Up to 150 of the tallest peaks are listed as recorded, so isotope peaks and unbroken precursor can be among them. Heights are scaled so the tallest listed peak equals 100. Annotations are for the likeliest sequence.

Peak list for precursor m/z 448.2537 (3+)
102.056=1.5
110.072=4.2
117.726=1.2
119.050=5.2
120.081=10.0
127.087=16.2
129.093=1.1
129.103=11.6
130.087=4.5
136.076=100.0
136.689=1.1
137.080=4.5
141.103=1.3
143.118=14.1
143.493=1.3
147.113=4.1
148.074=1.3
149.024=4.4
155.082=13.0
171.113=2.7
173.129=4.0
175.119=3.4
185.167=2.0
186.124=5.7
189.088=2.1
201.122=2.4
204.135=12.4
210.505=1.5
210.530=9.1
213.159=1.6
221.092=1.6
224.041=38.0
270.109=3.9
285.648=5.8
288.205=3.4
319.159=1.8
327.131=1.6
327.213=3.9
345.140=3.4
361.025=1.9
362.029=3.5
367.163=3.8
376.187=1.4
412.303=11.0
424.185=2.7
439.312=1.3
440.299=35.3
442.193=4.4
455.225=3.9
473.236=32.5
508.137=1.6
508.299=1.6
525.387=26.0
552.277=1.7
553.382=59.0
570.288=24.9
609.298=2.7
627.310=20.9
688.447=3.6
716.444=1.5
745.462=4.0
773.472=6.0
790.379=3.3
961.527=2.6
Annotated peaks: internal GP-CO 127.087, y1-H2O 129.103, y1-NH3 130.087, imm(Y) 136.076, imm(Y) iso1 137.080, internal GI-CO 143.118, y1 147.113, internal GP 155.082, internal GI 171.113, y2-H2O 186.124, y2 204.135, internal YG 221.092, internal PGN(+0.98) 270.109, y6^2 285.648, y3 319.159, internal PGN(+0.98)G 327.131, b3 327.213, internal PPGN(+0.98) 367.163, y4 376.187, a4 412.303, internal PPGN(+0.98)G 424.185, b4 440.299, y5 473.236, a5 525.387, b5 553.382, y6 570.288, y7 627.310, a6 688.447, b6 716.444, b7 773.472, y8 790.379
Peptide candidates:
1) RGILLYGPPGN(+0.98)GK (secure)
PTMs: deamidation on N11
Chemical formula: C61H99N17O17
Theoretical neutral mass: 1341.7405 Da
Bond coverage: 10 of 12
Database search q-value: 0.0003
Source protein: Uncharacterized ATPase YjoB (yjoB, O34703)

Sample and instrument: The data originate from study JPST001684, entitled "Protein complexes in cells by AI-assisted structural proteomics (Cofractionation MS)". Taxon: Bacillus subtilis subsp. subtilis str. 168. Sample details: strain: 168. enzyme=trypsin. The data come from Q Exactive.